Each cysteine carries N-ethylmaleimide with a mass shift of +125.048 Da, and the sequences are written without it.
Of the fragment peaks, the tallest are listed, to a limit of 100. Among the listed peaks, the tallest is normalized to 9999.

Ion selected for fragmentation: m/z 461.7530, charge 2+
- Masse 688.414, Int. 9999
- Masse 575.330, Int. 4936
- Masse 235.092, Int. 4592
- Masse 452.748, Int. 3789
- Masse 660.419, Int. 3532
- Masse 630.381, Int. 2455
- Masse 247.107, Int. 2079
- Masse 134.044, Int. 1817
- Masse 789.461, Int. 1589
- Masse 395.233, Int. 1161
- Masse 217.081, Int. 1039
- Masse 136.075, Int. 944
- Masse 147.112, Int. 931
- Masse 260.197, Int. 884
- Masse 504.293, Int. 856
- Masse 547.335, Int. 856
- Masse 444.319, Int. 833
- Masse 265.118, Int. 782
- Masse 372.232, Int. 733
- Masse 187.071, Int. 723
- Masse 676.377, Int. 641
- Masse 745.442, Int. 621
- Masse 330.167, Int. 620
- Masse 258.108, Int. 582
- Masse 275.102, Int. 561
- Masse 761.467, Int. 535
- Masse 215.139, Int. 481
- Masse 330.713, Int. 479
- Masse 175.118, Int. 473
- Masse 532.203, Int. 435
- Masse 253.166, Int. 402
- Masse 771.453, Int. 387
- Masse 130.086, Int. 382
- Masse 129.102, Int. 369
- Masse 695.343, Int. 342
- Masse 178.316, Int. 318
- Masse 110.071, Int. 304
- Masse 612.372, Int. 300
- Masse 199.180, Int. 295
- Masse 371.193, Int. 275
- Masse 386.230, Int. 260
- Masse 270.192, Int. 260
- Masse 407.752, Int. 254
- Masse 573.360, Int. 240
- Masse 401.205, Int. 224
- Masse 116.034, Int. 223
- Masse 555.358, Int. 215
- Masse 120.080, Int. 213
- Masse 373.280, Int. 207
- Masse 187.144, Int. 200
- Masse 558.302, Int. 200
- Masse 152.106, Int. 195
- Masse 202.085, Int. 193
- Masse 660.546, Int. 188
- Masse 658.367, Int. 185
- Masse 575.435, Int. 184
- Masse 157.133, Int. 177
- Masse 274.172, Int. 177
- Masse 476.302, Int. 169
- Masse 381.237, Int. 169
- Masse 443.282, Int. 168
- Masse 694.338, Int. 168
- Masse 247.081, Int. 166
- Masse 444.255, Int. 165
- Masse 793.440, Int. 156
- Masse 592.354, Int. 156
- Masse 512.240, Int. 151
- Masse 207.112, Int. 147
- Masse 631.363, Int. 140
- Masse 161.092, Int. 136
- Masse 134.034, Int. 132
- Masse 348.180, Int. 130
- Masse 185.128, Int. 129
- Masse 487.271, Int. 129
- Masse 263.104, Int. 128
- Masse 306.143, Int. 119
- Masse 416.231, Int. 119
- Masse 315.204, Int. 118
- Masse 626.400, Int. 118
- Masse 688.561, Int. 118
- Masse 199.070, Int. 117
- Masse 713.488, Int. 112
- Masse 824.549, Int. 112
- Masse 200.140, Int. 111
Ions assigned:
ion	m/z
y1 +D	134.044
y2 +T	235.092
y3 +L	348.180
b2 +IR	270.192
b4 +YA	504.293
b5 +A	575.330
b6 +L	688.414
b7 +T	789.461
b7^2	395.233
y1-18	116.034
y2-18	217.081
y3-18	330.167
y4-18	401.205
b2-17	253.166
b3-17	416.231
b4-17	487.271
b5-17	558.302
b7-18	771.453
b7-18^2	386.230
a5	547.335
a6	660.419
a7	761.467
prec-18^2	452.748
internal AL-28	157.133
internal AL	185.128
internal LT-28	187.144
internal LT	215.139
internal YAA	306.143
immonium Y	136.075
Sequences that fit:
* IRYAALTD (prob. 0.98)
Elemental formula: C41H67N11O13; Monoisotopic mass: 921.4920 Da; Precursor error: -0.6 ppm; Intensity explained: 65%; Cleavages seen: 5 of 7; Termini: one end was not made by the enzyme; Order taken from the database: I1-R2, Y3-A4

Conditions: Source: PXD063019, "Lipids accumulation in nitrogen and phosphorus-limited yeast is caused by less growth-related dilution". The study covers Yarrowia lipolytica and Rhodotorula toruloides. Proteolysis: trypsin. Spectra were acquired by HCD fragmentation.